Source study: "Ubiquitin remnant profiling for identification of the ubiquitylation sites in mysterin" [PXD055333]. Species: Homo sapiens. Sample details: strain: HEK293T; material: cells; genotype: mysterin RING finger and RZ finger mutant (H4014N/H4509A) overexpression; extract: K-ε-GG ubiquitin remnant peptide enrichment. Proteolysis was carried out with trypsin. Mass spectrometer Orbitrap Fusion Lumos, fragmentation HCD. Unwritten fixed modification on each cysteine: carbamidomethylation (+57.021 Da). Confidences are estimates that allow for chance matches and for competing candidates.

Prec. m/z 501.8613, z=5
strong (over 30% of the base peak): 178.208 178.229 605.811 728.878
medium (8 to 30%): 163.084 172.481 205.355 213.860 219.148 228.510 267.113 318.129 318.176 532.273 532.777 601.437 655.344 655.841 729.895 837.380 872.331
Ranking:
1) MYKTTPDVIFVFGFRTHFGGGK (high, 90%)
Mods: none
Formula: C119H173N29O29S
Calculated mass: 2504.2675 Da
Precursor mass error: +1.1 ppm
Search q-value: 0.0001
Protein: Small ribosomal subunit protein eS24 (RPS24, P62847)
Residues: 47-68
Taxon: Homo sapiens
Stretches of unproven order: M1-D7, V8-I9, G13-F18, G19-K22
What each peak is: 267.113 (a2), 318.176 (y4), 532.273 (y10 2+), 532.777 (y10 2+ M+1), 605.811 (y11 2+), 655.344 (y12 2+), 655.841 (y12 2+ M+1), 728.878 (y13 2+), 837.380 (b7)